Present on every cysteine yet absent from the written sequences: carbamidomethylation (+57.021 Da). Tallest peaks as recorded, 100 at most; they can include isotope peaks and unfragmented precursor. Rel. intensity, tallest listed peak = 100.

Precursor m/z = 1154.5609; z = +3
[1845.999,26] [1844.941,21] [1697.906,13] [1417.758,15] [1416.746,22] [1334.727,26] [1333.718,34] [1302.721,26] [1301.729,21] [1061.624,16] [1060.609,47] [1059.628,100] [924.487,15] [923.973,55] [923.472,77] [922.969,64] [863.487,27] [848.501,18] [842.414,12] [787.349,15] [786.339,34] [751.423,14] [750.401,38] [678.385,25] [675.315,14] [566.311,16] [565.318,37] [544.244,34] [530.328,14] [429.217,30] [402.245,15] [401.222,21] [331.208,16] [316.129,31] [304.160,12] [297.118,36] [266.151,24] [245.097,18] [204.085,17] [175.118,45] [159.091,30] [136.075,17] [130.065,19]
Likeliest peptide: ISNVGEDSCIVQWEPPAYDGGQPVLGYILER
Probability correct: 90%
Chemical formula: C154H233N39O50S
Monoisotopic mass: 3460.6609 Da
Matched intensity: 53%
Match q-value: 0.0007
Stretches of unproven order: I1-E14, P15-Y18, G20-Q22, P23-V24, G26-Y27
What each peak is: 175.118 y1 | 304.160 y2 | 530.328 y4 | 750.401 y6 | 863.487 y7 | 1059.628 y9 | 1301.729 y12 | 1416.746 y13 | 1844.941 y17 | 922.969 y17^2 | 266.151 PPA internal | 316.129 WE internal | 136.075 imm Y | 159.091 imm W | 923.472 y17^2 13C | 923.973 y17^2 13C2 | 1302.721 y12 13C | 1417.758 y13 13C

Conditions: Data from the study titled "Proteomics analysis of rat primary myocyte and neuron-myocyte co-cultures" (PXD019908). Species sampled: Rattus norvegicus. Conditions of this sample: material: neonatal cardiomyocyte and sympathetic neuron co-culture cells; treatment: co-culture with sympathetic stellate neurons. The enzyme used for digestion was trypsin. Analysis was carried out on Q Exactive.